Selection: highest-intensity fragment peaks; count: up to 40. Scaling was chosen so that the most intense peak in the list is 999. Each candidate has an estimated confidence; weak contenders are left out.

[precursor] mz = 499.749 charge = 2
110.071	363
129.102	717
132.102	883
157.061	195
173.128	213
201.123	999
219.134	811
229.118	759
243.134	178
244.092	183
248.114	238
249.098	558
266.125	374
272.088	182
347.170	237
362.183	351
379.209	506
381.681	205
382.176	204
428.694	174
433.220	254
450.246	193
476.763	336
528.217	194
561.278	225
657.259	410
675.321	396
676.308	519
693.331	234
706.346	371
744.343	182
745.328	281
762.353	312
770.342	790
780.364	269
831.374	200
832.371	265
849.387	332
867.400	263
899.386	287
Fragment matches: 132.102 [y1], 219.134 [y2], 266.125 [b2], 379.209 [b3], 450.246 [b4], 693.331 [b6], 347.170 [b6^2+], 780.364 [b7], 867.400 [b8], 201.123 [y2-H2O], 248.114 [b2-H2O], 249.098 [b2-NH3], 362.183 [b3-NH3], 433.220 [b4-NH3], 561.278 [b5-NH3], 675.321 [b6-H2O], 676.308 [b6-NH3], 762.353 [b7-H2O], 381.681 [b7-H2O^2+], 382.176 [b7-NH3^2+], 849.387 [b8-H2O], 244.092 [int QD], 110.071 [imm. H]
Likeliest peptide: QHIAQDSSL
Certainty: confident
Modifications: none; Theoretical neutral mass: 997.4829 Da; Matched intensity: 61%; Bonds covered: 6 of 8; From protein: Helicase SRCAP (SRCAP, Q6ZRS2); Taxon: Homo sapiens; Precursor neutral mass: 997.483 Da

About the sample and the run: Organism: Homo sapiens. Experimental condition: extract: HLA-I bound peptides (immunoprecipitation). There was no protease digestion in this experiment. Instrument: Orbitrap Fusion Lumos; fragmentation: HCD.